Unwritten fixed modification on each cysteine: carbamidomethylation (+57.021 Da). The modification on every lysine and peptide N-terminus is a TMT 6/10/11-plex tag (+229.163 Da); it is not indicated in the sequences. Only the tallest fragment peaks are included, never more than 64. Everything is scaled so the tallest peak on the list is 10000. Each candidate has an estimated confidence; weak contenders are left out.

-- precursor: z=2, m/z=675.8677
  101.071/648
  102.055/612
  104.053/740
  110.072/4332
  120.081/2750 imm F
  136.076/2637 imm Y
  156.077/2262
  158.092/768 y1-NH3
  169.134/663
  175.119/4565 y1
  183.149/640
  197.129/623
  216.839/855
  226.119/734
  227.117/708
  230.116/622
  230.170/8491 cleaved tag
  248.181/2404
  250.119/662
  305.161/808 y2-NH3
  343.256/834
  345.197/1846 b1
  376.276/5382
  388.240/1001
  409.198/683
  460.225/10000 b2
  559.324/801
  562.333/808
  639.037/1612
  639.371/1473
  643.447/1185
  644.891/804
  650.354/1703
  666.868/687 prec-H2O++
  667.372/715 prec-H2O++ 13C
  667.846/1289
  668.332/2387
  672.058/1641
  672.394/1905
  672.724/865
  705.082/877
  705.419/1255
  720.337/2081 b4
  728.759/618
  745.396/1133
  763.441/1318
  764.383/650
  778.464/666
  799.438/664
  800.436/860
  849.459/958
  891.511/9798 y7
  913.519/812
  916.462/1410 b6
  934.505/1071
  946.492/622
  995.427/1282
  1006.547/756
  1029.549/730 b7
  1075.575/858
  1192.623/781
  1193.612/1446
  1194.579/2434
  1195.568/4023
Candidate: DDPYPVLFR
ID confidence: confident, 99%
Mods: only the fixed ones | Formula: C61[13C]4H96N13[15N]O17 | Theoretical neutral mass: 1349.7182 Da | Error: +1.9 ppm | Cleavages seen: 6 of 8

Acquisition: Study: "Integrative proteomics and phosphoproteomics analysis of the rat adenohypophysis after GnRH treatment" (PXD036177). Sample: Rattus norvegicus. Conditions of this sample: material: adenohypophysis; multiplexed conditions: negative control and GnRH (gonadorelin) treated. The enzyme used for digestion was trypsin. Data were collected with HCD fragmentation on Q Exactive HF.